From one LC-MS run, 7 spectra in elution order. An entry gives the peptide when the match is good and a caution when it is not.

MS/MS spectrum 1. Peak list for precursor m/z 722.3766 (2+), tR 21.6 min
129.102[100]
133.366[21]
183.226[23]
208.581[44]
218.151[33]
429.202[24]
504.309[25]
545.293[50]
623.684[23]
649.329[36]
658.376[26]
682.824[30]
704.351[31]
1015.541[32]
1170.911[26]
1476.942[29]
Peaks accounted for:
- 129.102: y1-H2O
- 218.151: y2
- 429.202: b4
- 545.293: y5
- 649.329: b13++
- 658.376: y6
- 1015.541: y10
Peptide call: KQGDGGKDLPTEAK
Confidence in the match: fairly confident, 90%
Modified residues: none; Calculated mass: 1442.7365 Da; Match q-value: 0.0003; Protein match: Vacuolar protein sorting-associated protein 33A (VPS33A, Q96AX1); Taxon: Homo sapiens; Residues whose order the peaks leave open: K1-D4, G5-D8, P10-E12

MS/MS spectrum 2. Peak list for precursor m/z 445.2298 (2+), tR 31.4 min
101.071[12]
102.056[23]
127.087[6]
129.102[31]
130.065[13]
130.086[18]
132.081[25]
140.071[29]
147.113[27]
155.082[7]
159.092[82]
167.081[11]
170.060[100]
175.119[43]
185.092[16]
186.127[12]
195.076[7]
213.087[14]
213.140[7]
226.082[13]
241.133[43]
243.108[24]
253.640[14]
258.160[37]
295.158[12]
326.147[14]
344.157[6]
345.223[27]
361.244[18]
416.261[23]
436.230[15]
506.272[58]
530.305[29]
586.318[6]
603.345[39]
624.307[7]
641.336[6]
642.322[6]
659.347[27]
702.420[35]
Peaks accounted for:
- 101.071: a1
- 102.056: Imm-E
- 175.119: y1
- 213.087: b2-NH3
- 416.261: y3
- 530.305: y4
- 641.336: y5-H2O
- 642.322: y5-NH3
- 659.347: y5
Peptide call: QTENLQR via the M+1 peak
Confidence in the match: leaning, 80%

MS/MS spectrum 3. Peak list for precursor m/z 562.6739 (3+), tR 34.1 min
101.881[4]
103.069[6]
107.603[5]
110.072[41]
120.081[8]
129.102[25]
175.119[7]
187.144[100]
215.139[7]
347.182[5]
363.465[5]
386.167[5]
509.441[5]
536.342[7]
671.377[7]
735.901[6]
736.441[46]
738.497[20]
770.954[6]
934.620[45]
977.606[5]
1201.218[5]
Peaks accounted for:
- 110.072: Imm-H
- 129.102: y1-H2O
- 187.144: a2
- 215.139: b2
- 536.342: y9++
- 736.441: y13++
- 738.497: y6
- 934.620: y8
Peptide call: TITAEVHPVPLRKPK
Confidence in the match: fairly confident, 90%
Modified residues: none; Calculated mass: 1684.9988 Da; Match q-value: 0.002; Protein match: Harmonin (USH1C, Q9Y6N9); Taxon: Homo sapiens; Residues whose order the peaks leave open: T1-I2, T3-V6, P8-V9, P10-K15

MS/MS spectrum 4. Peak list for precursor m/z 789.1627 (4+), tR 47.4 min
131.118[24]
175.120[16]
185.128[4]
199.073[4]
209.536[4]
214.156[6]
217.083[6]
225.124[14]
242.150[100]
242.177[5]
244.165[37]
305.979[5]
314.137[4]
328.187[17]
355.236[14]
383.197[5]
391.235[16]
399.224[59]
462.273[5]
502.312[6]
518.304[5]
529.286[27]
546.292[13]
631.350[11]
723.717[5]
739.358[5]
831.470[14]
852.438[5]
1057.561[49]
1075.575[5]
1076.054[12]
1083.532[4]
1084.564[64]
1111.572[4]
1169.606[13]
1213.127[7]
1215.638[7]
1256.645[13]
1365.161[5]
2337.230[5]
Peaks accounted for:
- 175.120: y1
- 185.128: int IA
- 199.073: int SE-H2O
- 214.156: a2
- 217.083: int SE
- 225.124: b2-NH3
- 242.150: b2
- 314.137: int PES
- 355.236: b3
- 502.312: y4
- 529.286: y9++
- 631.350: y5
- 739.358: int PERPC(+57.02)V
- 831.470: y7
- 1057.561: y9
- 1075.575: y19-H2O++
- 1076.054: y19-NH3++
- 1084.564: y19++
- 1169.606: y21++
- 1213.127: y22++
- 1215.638: y11
- 1256.645: y23++
Peptide call: IQIASESSGIPERPC(+57.02)VLTGTPESIEQAKR
Confidence in the match: fairly confident, 90%
Modified residues: carbamidomethylation on C15; Calculated mass: 3152.6136 Da; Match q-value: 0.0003; Protein match: Far upstream element-binding protein 3 (FUBP3, Q96I24); Taxon: Homo sapiens; Residues whose order the peaks leave open: I1-Q2, A4-E6, G9-I10, P11-T18, G19-T20, P21-E22, S23-I24, Q26-K28

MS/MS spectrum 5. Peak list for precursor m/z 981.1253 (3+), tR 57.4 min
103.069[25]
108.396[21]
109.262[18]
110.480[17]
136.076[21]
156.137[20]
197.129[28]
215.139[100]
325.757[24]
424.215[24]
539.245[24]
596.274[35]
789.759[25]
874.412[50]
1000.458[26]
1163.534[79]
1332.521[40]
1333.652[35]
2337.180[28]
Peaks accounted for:
- 136.076: Imm-Y
- 215.139: a2
- 424.215: y3
- 539.245: y4
- 596.274: y5
- 874.412: y15++
- 1000.458: y8
- 1163.534: y9
- 1333.652: y11
Peptide call: ELDPTNM(+15.99)TYITNQAAVYFEKGDYNK
Confidence in the match: fairly confident, 90%
Modified residues: oxidation on M7; Calculated mass: 2940.3488 Da; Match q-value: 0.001; Protein match: Stress-induced-phosphoprotein 1 (STIP1, P31948); Taxon: Homo sapiens; Residues whose order the peaks leave open: E1-I10, T11-A14, A15-V16, F18-K20, Y23-K25

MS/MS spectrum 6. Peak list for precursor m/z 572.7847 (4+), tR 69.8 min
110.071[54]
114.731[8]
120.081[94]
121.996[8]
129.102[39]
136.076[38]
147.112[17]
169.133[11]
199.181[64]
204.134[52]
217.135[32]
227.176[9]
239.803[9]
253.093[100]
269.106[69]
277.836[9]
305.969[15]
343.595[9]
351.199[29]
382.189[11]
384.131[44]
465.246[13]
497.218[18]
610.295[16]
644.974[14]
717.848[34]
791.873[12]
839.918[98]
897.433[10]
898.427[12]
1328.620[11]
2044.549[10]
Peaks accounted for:
- 110.071: Imm-H
- 120.081: Imm-F
- 129.102: y1-H2O
- 136.076: Imm-Y
- 147.112: y1
- 199.181: a2
- 204.134: y2
- 227.176: b2
- 253.093: int HD
- 269.106: int MH
- 351.199: y3
- 382.189: int IMH
- 384.131: int MHD
- 465.246: y4
- 497.218: int IMHD
- 610.295: b5
- 717.848: y12++
- 839.918: y14++
- 897.433: y15++
Peptide call: IIMHDPFAMRPFFGYNFGK
Confidence in the match: fairly confident, 90%
Modified residues: none; Calculated mass: 2287.1071 Da; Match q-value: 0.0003; Protein match: Phosphoenolpyruvate carboxykinase, cytosolic [GTP] (PCK1, P35558); Taxon: Homo sapiens; Residues whose order the peaks leave open: M3-H4, P6-F7, A8-Y15

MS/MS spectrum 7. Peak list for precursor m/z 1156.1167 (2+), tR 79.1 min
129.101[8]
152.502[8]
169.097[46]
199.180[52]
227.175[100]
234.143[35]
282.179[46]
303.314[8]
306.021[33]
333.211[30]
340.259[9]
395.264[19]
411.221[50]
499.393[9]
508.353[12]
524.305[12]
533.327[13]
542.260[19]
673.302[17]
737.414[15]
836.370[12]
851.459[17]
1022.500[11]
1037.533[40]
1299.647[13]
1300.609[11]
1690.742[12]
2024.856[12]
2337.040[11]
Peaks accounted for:
- 129.101: y1-H2O
- 169.097: int PA
- 199.180: a2
- 227.175: b2
- 234.143: y2
- 282.179: int LPA
- 333.211: y3
- 340.259: b3
- 395.264: int ILPA
- 411.221: int PALE
- 508.353: b5
- 533.327: y5
- 542.260: int PALEM
- 673.302: int PALEMM
- 737.414: y7
- 851.459: y8
- 1037.533: y9
Peptide call: LILPALEMMYVWNGFSIVSK
Confidence in the match: fairly confident, 90%
Modified residues: none; Calculated mass: 2310.2156 Da; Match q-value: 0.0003; Protein match: Tetratricopeptide repeat protein 39B (TTC39B, Q5VTQ0); Taxon: Homo sapiens; Residues whose order the peaks leave open: P4-A5, L6-V11, G14-F15, S16-I17, S19-K20

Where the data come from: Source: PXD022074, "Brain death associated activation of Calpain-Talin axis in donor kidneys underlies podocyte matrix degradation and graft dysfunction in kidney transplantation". This one is from Homo sapiens. Experimental condition: run type: fraction series; material: kidney cortex biopsy, pooled; fraction: gel slice 11. The digestion used trypsin. Run on Q Exactive HF.